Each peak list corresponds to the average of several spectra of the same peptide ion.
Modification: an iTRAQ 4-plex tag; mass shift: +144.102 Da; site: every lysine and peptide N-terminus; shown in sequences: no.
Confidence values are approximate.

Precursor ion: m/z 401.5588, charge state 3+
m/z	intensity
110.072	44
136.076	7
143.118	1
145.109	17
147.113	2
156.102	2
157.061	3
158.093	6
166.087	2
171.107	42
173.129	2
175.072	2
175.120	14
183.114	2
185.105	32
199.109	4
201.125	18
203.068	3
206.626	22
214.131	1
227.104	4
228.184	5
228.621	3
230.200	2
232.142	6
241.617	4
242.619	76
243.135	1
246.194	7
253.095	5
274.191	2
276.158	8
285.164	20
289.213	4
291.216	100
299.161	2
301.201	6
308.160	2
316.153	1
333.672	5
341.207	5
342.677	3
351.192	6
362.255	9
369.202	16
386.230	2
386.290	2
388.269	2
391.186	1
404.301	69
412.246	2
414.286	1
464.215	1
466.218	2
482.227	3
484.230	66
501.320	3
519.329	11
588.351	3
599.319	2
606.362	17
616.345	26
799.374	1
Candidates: {"SHDISDIK": "near certain"}
Backbone bonds with an ion: 7 of 7 | Stretches of unproven order: none
Matched peaks: 110.072 (imm(H)), 145.109 (whole tag), 173.129 (int. IS-CO), 175.072 (int. SD-CO), 183.114 (int. IS-H2O), 185.105 (b_2 2+), 201.125 (int. IS), 203.068 (int. SD), 232.142 (b_1), 242.619 (b_3 2+), 253.095 (int. HD), 274.191 (y_1-NH3), 291.216 (y_1), 299.161 (b_4 2+), 316.153 (int. DIS), 333.672 (b_5-H2O 2+), 341.207 (a_2), 342.677 (b_5 2+), 351.192 (b_2-H2O), 369.202 (b_2), 386.290 (y_2-H2O), 391.186 (b_6-H2O 2+), 404.301 (y_2), 466.218 (b_3-H2O), 484.230 (b_3), 501.320 (y_3-H2O), 519.329 (y_3), 588.351 (y_4-H2O), 606.362 (y_4), 799.374 (b_6)

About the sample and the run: The sample originates from Plasmodium falciparum. These are HCD spectra.